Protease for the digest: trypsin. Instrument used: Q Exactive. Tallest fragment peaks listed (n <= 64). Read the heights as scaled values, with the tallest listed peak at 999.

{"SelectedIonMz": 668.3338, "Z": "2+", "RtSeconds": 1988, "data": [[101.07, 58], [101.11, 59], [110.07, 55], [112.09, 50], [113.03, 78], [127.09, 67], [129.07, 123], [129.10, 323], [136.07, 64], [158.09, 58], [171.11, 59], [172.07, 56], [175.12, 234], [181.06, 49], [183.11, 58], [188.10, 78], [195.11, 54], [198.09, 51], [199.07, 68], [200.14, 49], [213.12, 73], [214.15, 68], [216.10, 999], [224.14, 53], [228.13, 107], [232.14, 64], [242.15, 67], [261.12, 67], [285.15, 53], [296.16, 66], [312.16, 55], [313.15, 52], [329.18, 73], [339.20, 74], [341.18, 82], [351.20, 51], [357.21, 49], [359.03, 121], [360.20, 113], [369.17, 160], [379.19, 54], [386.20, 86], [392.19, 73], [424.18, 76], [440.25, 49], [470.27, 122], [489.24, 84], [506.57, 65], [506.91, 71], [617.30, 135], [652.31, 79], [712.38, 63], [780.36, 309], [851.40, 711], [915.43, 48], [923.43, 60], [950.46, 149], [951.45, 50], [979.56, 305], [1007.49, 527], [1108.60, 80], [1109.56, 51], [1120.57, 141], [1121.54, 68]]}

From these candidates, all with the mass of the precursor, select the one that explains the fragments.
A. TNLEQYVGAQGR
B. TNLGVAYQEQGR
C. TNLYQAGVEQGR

Option B, TNLGVAYQEQGR. Tally of matched b and y ions: 7 for A, 13 for B and 8 for C.

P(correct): 99%
Explained peaks: 101.07 [imm Q] | 112.09 [imm R-NH3] | 136.07 [imm Y] | 158.09 [y1-NH3] | 171.11 [int LG] | 175.12 [y1] | 188.10 [a2] | 198.09 [b2-H2O] | 199.07 [b2-NH3] | 200.14 [int NL-CO] | 216.10 [b2] | 228.13 [int NL] | 232.14 [y2] | 285.15 [int NLG] | 312.16 [b3-NH3] | 329.18 [b3] | 360.20 [y3] | 369.17 [b4-NH3] | 386.20 [b4] | 489.24 [y4] | 617.30 [y5] | 780.36 [y6] | 851.40 [y7] | 950.46 [y8] | 1007.49 [y9] | 1120.57 [y10]